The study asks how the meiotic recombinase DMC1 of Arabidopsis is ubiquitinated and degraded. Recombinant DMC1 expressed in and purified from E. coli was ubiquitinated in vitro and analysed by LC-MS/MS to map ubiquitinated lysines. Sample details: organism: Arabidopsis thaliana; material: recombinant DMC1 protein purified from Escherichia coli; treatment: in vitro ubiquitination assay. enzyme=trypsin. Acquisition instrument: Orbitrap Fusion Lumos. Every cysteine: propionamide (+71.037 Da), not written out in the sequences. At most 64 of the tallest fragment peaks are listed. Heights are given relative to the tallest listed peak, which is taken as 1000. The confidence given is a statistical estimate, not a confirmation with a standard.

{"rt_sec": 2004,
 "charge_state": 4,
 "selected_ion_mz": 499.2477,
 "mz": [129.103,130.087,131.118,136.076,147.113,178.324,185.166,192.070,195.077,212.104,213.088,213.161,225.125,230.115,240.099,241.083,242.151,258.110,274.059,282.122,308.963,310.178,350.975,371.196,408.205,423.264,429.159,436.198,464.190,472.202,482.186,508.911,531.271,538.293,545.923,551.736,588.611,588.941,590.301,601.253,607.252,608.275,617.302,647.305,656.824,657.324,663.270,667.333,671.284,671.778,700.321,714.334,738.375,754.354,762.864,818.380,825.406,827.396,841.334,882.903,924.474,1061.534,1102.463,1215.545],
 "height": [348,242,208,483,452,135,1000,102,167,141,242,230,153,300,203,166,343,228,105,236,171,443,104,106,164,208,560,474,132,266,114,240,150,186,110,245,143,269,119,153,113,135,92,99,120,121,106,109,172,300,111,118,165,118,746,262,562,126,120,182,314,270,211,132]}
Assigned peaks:
m/z 147.113: y1+
m/z 310.178: y2+
m/z 423.264: y3+
m/z 538.293: y4+
m/z 667.333: y5+
m/z 738.375: y6+
m/z 825.406: y7+
m/z 924.474: y8+
m/z 1061.534: y9+
m/z 531.271: y9++
m/z 656.824: y11++
m/z 714.334: y12++
m/z 762.864: y13++
m/z 508.911: y13+++
m/z 213.161: b2+
m/z 129.103: y1-H2O+
m/z 130.087: y1-NH3+
m/z 754.354: y13-NH3++
m/z 818.380: y14-H2O++
m/z 882.903: y15-NH3++
m/z 185.166: a2+
m/z 213.088: PD internal
m/z 230.115: QE-CO internal
m/z 240.099: QE-H2O internal
m/z 242.151: LQ internal
m/z 258.110: QE internal
m/z 371.196: LQE internal
m/z 464.190: PDNH internal
m/z 601.253: PDNHH internal
m/z 700.321: PDNHHV internal
m/z 136.076: imm(Y)
m/z 657.324: y11++ M+1
Suggested sequence: VLQEPDNHHVSAEDLYK - 99%
PTMs: none; Theoretical neutral mass: 1992.9541 Da; Mass error: +3.8 ppm; Bond coverage: 13 of 16; Observed mass: 1992.962 Da; Peptide ends: one end was not made by the enzyme